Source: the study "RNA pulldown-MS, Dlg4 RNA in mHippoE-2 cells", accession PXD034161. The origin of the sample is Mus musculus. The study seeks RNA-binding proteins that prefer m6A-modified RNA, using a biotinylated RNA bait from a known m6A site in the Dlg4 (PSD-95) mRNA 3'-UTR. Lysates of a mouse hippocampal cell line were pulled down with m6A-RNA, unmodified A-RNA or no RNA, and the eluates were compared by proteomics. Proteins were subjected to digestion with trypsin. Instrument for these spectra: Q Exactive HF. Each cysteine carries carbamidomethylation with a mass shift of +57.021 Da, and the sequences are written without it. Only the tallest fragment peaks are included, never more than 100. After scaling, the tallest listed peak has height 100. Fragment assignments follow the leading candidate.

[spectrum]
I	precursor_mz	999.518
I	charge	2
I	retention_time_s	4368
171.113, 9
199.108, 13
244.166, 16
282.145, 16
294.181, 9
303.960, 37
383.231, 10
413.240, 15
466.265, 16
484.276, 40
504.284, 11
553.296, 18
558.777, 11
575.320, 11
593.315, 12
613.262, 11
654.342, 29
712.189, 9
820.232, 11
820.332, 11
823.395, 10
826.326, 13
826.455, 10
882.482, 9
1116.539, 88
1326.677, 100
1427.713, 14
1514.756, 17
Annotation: 244.166 (y2) | 504.284 (y4) | 575.320 (y5) | 1116.539 (y10) | 558.777 (y10²⁺) | 1326.677 (y12) | 1427.713 (y13) | 1514.756 (y14) | 199.108 (b2) | 413.240 (b4) | 484.276 (b5) | 282.145 (b3-H2O) | 466.265 (b5-H2O) | 553.296 (b6-H2O) | 654.342 (b7-H2O) | 171.113 (a2) | 383.231 (int PTLA) | 613.262 (int PPMSEA)
Ranked matches:
- TPTLASTPIPPMSEAPYPK: 0.99
Matched intensity: 77%
Backbone bonds with an ion: 9 of 18
Protein match: Nestin (Nes, Q6P5H2)
Protein positions: 383-401
Species: Mus musculus